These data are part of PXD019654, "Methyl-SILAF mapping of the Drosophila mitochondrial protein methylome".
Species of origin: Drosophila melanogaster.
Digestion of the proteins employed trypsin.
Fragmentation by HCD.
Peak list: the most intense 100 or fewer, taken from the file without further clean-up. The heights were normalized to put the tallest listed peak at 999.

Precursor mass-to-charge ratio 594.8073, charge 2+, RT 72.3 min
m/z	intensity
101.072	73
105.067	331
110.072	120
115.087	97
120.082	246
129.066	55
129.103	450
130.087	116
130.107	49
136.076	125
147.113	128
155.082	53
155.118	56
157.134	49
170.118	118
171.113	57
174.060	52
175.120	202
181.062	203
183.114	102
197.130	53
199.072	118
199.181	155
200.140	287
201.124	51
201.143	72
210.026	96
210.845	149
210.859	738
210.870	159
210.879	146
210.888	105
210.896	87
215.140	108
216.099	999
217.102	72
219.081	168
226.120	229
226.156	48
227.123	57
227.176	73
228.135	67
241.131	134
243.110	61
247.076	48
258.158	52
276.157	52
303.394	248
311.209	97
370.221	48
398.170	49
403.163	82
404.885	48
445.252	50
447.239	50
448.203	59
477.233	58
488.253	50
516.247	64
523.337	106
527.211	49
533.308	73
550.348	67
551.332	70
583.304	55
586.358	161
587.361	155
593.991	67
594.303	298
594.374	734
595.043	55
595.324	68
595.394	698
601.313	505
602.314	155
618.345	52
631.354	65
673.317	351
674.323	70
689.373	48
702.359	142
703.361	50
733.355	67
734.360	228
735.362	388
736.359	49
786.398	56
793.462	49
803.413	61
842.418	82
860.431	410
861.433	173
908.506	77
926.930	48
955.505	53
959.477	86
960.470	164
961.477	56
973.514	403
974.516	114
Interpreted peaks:
ion	m/z
y1	147.113
y4	447.239
y6	601.313
y7	702.359
y8	803.413
y9	860.431
y10	973.514
b2	216.099
y1-H2O	129.103
y1-NH3	130.087
y9-H2O	842.418
y10-H2O	955.505
b2-NH3	199.072
Imm-Q	101.072
y1-H2O 13C	130.107
b2 13C	217.102
y6 13C	602.314
y7 13C	703.361
y9 13C	861.433
y10 13C	974.516
Peptide: SQIGTTPGWGGK
Confidence in the match: 0.99
Modified residues: none
Elemental formula: C52H81N15O17
Share of listed intensity explained: 29%
Bonds covered: 7 of 11
From protein: Glutamate dehydrogenase, mitochondrial (Gdh, P54385)
Species: Drosophila melanogaster
Peptide ends: one end was not made by the enzyme
Order not fixed by the main ion series: S1-Q2, P7-G8, W9-G11